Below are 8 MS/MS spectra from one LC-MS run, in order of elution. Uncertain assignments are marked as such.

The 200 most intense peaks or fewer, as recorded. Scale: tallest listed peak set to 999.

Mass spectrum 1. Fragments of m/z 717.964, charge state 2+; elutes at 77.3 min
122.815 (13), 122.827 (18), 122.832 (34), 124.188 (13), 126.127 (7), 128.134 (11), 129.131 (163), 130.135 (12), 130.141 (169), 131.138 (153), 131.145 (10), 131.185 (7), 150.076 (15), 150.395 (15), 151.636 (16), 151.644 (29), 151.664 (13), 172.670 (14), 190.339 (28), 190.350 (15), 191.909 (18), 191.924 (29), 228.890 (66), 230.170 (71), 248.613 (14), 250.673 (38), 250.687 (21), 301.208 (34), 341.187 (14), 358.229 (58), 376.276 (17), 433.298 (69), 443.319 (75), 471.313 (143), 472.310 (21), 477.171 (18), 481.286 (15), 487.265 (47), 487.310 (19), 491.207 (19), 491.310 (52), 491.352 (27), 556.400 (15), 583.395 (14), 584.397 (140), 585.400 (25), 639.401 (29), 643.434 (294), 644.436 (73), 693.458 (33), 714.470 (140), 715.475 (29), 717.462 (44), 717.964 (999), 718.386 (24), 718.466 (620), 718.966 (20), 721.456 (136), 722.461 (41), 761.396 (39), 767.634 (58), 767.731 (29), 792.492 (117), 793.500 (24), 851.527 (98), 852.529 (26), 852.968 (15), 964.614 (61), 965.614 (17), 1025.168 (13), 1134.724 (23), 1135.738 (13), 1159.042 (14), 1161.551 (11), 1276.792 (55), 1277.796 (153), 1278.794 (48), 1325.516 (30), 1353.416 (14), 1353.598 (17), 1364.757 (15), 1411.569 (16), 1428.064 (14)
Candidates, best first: {"[TMT6plex]-AGIIHAPIGK[TMT6plex]": 0.99}
Cleavages seen: 8 of 9
Matched peaks:
- 126.13: reporter ion
- 128.13: reporter ion
- 129.13: reporter ion
- 130.14: reporter ion
- 130.14: reporter ion
- 131.14: reporter ion
- 131.15: reporter ion
- 230.17: whole tag
- 301.21: b1
- 358.23: b2
- 376.28: y1
- 433.30: y2
- 443.32: a3
- 471.31: b3
- 556.40: a4
- 584.40: b4
- 585.40: b4 isotope
- 643.43: y4
- 644.44: y4 isotope
- 693.46: a5
- 714.47: y5
- 715.48: y5 isotope
- 717.96: parent++
- 718.47: parent++ isotope
- 718.97: parent++ 2nd isotope
- 721.46: b5
- 722.46: b5 isotope
- 792.49: b6
- 793.50: b6 isotope
- 851.53: y6
- 852.53: y6 isotope
- 964.61: y7
- 965.61: y7 isotope
- 1134.72: y9

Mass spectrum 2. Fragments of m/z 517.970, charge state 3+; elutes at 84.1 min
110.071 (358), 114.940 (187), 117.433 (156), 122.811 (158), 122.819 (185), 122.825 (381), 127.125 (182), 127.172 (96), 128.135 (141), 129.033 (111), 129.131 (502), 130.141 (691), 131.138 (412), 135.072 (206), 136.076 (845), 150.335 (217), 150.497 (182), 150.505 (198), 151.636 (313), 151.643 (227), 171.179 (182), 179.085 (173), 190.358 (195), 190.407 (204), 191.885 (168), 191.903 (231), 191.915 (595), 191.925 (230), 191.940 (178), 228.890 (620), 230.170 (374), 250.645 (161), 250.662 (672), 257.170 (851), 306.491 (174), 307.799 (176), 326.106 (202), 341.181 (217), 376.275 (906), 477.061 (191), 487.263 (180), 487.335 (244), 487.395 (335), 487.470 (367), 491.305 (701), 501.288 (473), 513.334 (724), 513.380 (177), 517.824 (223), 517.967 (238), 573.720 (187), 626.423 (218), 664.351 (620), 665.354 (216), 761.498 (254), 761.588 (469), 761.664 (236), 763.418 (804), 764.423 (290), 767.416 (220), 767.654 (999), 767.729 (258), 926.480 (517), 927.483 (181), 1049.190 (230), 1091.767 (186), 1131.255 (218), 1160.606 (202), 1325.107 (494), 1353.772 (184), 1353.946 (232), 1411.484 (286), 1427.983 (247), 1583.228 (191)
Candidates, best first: {"[TMT6plex]-GVDYVYLHK[TMT6plex]": 0.99}
Cleavages seen: 6 of 8
Matched peaks:
- 110.07: H immonium
- 127.13: reporter ion
- 128.14: reporter ion
- 129.13: reporter ion
- 130.14: reporter ion
- 131.14: reporter ion
- 136.08: Y immonium
- 230.17: whole tag
- 257.17: y2++
- 376.28: y1
- 501.29: b3
- 513.33: y2
- 517.97: parent+++
- 626.42: y3
- 664.35: b4
- 665.35: b4 isotope
- 763.42: b5
- 764.42: b5 isotope
- 926.48: b6
- 927.48: b6 isotope

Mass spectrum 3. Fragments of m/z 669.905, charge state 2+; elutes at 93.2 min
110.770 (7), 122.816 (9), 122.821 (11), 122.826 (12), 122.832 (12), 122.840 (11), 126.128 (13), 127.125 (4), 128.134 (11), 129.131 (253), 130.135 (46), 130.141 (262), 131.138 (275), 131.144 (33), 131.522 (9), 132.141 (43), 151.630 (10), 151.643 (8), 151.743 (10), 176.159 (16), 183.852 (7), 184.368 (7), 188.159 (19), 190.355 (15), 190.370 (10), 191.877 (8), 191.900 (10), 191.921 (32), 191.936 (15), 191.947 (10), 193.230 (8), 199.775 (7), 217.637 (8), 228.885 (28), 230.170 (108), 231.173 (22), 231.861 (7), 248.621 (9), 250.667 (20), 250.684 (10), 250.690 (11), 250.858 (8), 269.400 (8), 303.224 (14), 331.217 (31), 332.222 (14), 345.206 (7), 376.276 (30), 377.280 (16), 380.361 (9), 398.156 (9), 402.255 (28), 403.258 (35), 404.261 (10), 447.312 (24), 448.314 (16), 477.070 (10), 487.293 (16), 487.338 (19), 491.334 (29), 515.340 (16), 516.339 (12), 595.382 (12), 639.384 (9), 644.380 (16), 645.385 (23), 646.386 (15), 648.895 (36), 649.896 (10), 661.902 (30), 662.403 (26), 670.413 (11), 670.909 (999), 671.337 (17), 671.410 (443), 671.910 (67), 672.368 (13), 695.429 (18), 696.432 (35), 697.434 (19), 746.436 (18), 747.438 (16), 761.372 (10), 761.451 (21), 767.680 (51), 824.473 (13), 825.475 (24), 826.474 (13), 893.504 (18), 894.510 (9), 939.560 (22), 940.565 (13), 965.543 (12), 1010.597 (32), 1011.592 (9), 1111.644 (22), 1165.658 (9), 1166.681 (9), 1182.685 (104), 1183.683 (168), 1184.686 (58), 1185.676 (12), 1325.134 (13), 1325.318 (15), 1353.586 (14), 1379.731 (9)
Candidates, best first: {"[TMT6plex]-TALETFAK[TMT6plex]": 0.90}
Cleavages seen: 6 of 7
Matched peaks:
- 126.13: reporter ion
- 127.13: reporter ion
- 128.13: reporter ion
- 129.13: reporter ion
- 130.14: reporter ion
- 130.14: reporter ion
- 131.14: reporter ion
- 131.14: reporter ion
- 132.14: reporter ion isotope
- 230.17: whole tag
- 231.17: whole tag isotope
- 303.22: a1
- 331.22: b1
- 332.22: b1 isotope
- 376.28: y1
- 377.28: y1 isotope
- 402.26: b2
- 447.31: y2
- 515.34: b3
- 644.38: b4
- 695.43: y4
- 824.47: y5

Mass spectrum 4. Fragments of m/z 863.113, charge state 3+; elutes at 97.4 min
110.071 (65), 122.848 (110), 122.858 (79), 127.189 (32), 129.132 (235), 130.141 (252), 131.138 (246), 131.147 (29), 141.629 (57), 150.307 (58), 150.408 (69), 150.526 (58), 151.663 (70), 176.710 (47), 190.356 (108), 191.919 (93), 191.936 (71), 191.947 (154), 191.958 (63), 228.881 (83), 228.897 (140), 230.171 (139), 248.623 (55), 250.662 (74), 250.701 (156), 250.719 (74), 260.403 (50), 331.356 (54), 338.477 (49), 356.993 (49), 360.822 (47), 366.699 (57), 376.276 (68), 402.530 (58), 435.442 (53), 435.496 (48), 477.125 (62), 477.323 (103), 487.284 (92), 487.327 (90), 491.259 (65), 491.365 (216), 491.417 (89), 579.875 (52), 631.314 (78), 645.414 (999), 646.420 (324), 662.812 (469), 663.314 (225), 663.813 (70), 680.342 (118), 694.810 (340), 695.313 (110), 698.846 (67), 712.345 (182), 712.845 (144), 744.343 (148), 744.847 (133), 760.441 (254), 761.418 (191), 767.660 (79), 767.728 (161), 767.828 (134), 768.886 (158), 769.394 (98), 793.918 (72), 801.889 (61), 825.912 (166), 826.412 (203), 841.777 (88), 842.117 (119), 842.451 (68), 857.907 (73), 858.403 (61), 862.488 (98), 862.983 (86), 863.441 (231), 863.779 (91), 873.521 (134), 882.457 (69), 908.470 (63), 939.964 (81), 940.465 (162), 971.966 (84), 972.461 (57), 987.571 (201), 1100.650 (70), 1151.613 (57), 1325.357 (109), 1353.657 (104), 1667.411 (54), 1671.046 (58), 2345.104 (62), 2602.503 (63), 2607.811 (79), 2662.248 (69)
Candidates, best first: {"[TMT6plex]-LGANM[Oxidation]QM[Oxidation]EHDVLNIDPATK[TMT6plex]": 0.90}
Cleavages seen: 8 of 18
Matched peaks:
- 110.07: H immonium
- 129.13: reporter ion
- 130.14: reporter ion
- 131.14: reporter ion
- 131.15: reporter ion
- 230.17: whole tag
- 376.28: y1
- 477.32: y2
- 645.41: y4
- 646.42: y4 isotope
- 694.81: b10++
- 695.31: b10++ isotope
- 744.34: b11++
- 744.85: b11++ isotope
- 760.44: y5
- 841.78: parent-CH4SO+++
- 842.12: parent-CH4SO+++ isotope
- 842.45: parent-CH4SO+++ 2nd isotope
- 857.91: b13++
- 858.40: b13++ isotope
- 873.52: y6
- 971.97: b15++
- 972.46: b15++ isotope
- 987.57: y7
- 1100.65: y8

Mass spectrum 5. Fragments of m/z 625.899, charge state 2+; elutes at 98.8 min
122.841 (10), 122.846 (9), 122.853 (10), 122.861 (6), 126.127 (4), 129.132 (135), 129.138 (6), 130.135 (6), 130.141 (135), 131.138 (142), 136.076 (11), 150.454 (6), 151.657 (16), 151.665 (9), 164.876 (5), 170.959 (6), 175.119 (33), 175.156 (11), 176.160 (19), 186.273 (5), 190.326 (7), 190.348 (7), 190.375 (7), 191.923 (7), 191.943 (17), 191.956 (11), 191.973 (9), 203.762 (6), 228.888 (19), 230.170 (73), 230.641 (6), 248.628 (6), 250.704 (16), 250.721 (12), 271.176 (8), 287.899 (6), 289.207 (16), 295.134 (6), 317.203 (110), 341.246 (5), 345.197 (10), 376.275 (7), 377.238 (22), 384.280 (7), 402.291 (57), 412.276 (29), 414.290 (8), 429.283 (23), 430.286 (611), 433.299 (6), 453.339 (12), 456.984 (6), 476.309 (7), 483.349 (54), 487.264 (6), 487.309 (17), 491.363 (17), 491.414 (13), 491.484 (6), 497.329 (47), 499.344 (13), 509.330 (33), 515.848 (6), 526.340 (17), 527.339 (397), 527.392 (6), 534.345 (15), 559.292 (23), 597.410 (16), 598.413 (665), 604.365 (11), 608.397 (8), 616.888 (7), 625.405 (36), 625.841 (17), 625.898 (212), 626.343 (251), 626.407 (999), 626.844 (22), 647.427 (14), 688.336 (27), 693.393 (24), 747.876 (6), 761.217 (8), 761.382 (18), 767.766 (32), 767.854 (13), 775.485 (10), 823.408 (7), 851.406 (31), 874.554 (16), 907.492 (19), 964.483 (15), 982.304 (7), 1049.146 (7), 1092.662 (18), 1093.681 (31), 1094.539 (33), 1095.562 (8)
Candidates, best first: {"[TMT6plex]-FVQLTGK[TMT6plex]": 0.90}
Cleavages seen: 6 of 6
Matched peaks:
- 126.13: reporter ion
- 129.13: reporter ion
- 129.14: reporter ion
- 130.14: reporter ion
- 130.14: reporter ion
- 131.14: reporter ion
- 230.17: whole tag
- 376.28: y1
- 377.24: b1
- 433.30: y2
- 476.31: b2
- 534.35: y3
- 604.37: b3
- 616.89: parent-H2O++
- 625.90: parent++
- 647.43: y4
- 775.49: y5
- 874.55: y6
Another precursor seems to contribute: [TMT6plex]-DVDEYILR [z=2] - y1 175.12, b3 559.29, b4 688.34, y5 693.39, y7 907.49, b6 964.48

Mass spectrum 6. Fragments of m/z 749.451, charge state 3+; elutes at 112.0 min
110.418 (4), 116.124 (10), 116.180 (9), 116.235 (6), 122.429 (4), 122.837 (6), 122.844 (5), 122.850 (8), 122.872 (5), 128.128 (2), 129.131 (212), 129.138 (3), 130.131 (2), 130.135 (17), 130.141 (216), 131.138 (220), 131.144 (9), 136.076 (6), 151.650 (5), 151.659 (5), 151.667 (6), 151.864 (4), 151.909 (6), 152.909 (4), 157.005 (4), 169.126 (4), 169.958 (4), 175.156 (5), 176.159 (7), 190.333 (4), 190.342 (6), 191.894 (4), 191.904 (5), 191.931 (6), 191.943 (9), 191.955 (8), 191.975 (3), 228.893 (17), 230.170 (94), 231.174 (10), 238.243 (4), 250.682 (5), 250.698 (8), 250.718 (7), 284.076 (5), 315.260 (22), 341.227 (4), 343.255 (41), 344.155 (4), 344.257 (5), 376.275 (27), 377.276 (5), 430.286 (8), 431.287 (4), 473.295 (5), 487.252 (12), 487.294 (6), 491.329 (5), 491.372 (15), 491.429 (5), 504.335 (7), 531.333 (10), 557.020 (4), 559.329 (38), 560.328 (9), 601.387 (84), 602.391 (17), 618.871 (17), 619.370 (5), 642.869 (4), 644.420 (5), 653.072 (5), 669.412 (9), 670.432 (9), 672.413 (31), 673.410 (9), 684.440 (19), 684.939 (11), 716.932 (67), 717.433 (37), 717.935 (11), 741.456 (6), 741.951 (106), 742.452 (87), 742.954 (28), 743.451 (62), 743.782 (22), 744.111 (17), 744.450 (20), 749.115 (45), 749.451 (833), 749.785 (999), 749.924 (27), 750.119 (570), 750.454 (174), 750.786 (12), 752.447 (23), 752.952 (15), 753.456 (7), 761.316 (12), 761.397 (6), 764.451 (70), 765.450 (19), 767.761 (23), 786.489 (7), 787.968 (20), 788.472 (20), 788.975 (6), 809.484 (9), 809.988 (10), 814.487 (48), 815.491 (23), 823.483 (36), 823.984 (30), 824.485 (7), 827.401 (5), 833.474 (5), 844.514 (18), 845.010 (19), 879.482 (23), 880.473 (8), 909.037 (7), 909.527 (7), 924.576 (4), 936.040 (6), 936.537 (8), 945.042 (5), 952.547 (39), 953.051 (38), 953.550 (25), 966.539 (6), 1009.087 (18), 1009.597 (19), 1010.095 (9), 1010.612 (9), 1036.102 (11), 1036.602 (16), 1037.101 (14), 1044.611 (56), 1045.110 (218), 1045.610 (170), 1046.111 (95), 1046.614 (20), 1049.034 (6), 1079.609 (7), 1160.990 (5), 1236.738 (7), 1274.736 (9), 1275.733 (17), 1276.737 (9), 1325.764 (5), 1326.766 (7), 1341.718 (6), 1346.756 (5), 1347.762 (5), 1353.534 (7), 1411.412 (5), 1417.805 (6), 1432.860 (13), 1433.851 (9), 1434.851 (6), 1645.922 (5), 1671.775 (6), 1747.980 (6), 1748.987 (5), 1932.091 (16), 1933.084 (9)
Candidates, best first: {"[TMT6plex]-LSELAAPVK[TMT6plex]DYPQK[TMT6plex]": 0.99}
Cleavages seen: 12 of 13
Matched peaks:
- 128.13: reporter ion
- 129.13: reporter ion
- 129.14: reporter ion
- 130.13: reporter ion
- 130.14: reporter ion
- 130.14: reporter ion
- 131.14: reporter ion
- 131.14: reporter ion
- 136.08: Y immonium
- 230.17: whole tag
- 231.17: whole tag isotope
- 315.26: a1
- 343.26: b1
- 344.26: b1 isotope
- 376.28: y1
- 377.28: y1 isotope
- 430.29: b2
- 431.29: b2 isotope
- 473.30: internal-K[TMT6plex]D
- 504.34: y2
- 531.33: a3
- 559.33: b3
- 560.33: b3 isotope
- 601.39: y3
- 602.39: y3 isotope
- 618.87: y6++
- 619.37: y6++ isotope
- 644.42: a4
- 669.41: internal-PVK[TMT6plex]D
- 672.41: b4
- 684.44: b9++
- 684.94: b9++ isotope
- 716.93: y8++
- 717.43: y8++ isotope
- 717.94: y8++ 2nd isotope
- 741.95: b10++
- 742.45: b10++ isotope
- 742.95: b10++ 2nd isotope
- 749.45: parent+++
- 749.79: parent+++ isotope
- 750.12: parent+++ 2nd isotope
- 750.45: parent+++ 3rd isotope
- 752.45: y9++
- 752.95: y9++ isotope
- 753.46: y9++ 2nd isotope
- 764.45: y4
- 765.45: y4 isotope
- 786.49: a6
- 787.97: y10++
- 788.47: y10++ isotope
- 788.98: y10++ 2nd isotope
- 814.49: b6
- 815.49: b6 isotope
- 823.48: b11++
- 823.98: b11++ isotope
- 824.49: b11++ 2nd isotope
- 844.51: y11++
- 845.01: y11++ isotope
- 879.48: y5
- 909.04: y12++
- 936.04: b13++
- 936.54: b13++ isotope
- 952.55: y13++
- 953.05: y13++ isotope
- 953.55: y13++ 2nd isotope
- 1236.74: y6
- 1432.86: y8

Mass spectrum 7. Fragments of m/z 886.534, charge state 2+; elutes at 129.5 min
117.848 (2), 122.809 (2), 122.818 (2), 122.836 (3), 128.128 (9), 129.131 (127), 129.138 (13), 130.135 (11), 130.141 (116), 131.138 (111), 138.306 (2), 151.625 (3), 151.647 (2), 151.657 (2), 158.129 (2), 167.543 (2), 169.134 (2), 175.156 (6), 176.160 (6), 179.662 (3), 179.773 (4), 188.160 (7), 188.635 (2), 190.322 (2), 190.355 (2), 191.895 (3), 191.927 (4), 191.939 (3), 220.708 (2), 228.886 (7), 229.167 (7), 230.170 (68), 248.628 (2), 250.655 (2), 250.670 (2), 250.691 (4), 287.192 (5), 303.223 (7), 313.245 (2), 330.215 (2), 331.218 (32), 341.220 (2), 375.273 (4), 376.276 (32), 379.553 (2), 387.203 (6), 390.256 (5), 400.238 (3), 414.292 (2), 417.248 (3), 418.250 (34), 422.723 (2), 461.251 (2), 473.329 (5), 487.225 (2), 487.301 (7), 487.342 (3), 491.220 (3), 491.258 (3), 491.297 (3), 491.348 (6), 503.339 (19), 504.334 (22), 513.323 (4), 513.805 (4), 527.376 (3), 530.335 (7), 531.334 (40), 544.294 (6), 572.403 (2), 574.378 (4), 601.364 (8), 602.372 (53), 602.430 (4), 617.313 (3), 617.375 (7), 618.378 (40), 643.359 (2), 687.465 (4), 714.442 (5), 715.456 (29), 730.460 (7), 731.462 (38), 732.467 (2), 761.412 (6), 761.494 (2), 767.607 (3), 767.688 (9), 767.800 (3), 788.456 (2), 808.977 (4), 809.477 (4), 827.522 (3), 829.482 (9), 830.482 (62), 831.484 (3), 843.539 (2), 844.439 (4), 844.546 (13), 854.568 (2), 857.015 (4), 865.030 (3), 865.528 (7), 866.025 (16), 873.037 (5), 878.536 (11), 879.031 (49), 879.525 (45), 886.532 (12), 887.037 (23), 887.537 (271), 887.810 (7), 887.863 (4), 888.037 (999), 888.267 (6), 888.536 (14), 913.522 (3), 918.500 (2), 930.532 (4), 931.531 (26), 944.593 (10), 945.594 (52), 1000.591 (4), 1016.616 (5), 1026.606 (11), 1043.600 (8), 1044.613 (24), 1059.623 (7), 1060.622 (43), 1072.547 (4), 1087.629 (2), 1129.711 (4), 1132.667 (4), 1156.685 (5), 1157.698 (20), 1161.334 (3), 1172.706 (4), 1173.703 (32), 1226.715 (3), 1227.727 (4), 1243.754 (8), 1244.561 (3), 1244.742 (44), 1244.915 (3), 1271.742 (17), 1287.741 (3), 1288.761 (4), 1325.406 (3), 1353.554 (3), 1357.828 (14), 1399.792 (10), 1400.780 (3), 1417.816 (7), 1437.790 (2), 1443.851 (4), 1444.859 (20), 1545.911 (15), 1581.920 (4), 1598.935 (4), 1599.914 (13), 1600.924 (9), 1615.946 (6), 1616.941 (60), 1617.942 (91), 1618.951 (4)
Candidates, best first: {"[TMT6plex]-IAILVDSGSDVPK[TMT6plex]": 0.50}
Matched peaks:
- 128.13: reporter ion
- 129.13: reporter ion
- 129.14: reporter ion
- 130.14: reporter ion
- 130.14: reporter ion
- 131.14: reporter ion
- 230.17: whole tag
- 376.28: y1
- 414.29: b2
- 473.33: y2
- 527.38: b3
- 572.40: y3
- 854.57: b6
- 886.53: parent++
- 887.04: parent++ isotope
- 918.50: y7

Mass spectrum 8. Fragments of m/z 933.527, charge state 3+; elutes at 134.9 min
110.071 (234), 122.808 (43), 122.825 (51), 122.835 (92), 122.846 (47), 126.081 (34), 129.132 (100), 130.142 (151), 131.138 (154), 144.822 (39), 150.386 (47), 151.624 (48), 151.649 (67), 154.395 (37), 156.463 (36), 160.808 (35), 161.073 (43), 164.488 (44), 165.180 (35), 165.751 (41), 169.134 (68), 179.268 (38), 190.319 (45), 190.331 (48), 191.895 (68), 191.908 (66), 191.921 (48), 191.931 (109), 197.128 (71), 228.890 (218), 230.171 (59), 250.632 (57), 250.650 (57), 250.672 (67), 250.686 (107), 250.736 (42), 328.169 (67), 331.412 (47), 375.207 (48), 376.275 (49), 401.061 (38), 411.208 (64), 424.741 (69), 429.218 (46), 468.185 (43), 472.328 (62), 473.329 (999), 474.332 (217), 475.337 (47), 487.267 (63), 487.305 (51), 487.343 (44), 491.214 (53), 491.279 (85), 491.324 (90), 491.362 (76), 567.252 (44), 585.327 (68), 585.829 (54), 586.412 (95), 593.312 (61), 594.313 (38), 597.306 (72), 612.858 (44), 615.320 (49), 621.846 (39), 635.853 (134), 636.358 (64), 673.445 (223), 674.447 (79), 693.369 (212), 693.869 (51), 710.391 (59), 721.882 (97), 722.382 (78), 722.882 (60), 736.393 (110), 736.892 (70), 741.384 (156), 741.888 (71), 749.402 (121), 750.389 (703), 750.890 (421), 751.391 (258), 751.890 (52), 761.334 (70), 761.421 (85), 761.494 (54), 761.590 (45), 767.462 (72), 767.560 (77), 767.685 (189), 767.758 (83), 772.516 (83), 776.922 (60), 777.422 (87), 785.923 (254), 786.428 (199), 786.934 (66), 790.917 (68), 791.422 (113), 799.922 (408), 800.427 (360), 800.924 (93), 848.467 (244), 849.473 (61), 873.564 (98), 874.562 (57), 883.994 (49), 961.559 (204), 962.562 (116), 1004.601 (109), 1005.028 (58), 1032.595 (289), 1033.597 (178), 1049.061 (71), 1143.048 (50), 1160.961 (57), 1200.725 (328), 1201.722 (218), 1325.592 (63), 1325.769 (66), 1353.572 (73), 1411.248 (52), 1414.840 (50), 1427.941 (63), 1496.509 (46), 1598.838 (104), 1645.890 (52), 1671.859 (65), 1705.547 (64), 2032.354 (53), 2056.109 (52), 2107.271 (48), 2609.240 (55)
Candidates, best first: {"[TMT6plex]-AYEGVVLAHTDGGVPVMTVSIPK[TMT6plex]": 0.99}
Cleavages seen: 18 of 22
Matched peaks:
- 110.07: H immonium
- 129.13: reporter ion
- 130.14: reporter ion
- 131.14: reporter ion
- 169.13: internal-VP-CO
- 197.13: internal-VP
- 230.17: whole tag
- 328.17: internal-PVM
- 376.28: y1
- 429.22: internal-PVMT
- 473.33: y2
- 474.33: y2 isotope
- 475.34: y2 2nd isotope
- 585.33: b9++
- 585.83: b9++ isotope
- 586.41: y3
- 593.31: b3
- 594.31: b3 isotope
- 615.32: internal-PVMTVS
- 635.85: b10++
- 636.36: b10++ isotope
- 673.45: y4
- 674.45: y4 isotope
- 693.37: b11++
- 693.87: b11++ isotope
- 721.88: b12++
- 722.38: b12++ isotope
- 722.88: b12++ 2nd isotope
- 741.38: b13-H2O++
- 741.89: b13-H2O++ isotope
- 749.40: b5
- 750.39: b13++
- 750.89: b13++ isotope
- 751.39: b13++ 2nd isotope
- 751.89: b13++ 3rd isotope
- 772.52: y5
- 790.92: b14-H2O++
- 791.42: b14-H2O++ isotope
- 799.92: b14++
- 800.43: b14++ isotope
- 800.92: b14++ 2nd isotope
- 848.47: b6
- 849.47: b6 isotope
- 873.56: y6
- 874.56: y6 isotope
- 883.99: y15++
- 961.56: b7
- 962.56: b7 isotope
- 1004.60: y7
- 1005.03: b18-H2O++
- 1032.60: b8
- 1033.60: b8 isotope
- 1200.73: y9
- 1201.72: y9 isotope
- 1598.84: b14

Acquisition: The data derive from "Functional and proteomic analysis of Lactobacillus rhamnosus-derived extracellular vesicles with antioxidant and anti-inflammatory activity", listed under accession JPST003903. The sample under study is from Lacticaseibacillus rhamnosus. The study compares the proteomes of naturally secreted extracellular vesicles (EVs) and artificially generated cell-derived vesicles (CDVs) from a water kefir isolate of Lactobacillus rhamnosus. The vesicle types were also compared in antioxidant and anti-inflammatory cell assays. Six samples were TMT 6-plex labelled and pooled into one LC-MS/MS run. Conditions of this sample: strain: BS-Pro-8 (KCTC 15876BP); material: bacterial vesicles (extracellular vesicles and cell-derived vesicles, pooled); method: TMT 6-plex, nano-LC C18, Orbitrap Exploris 480; tmt channels: extracellular vesicles and cell-derived vesicles. The peptides result from digestion with trypsin. Fragmentation by HCD.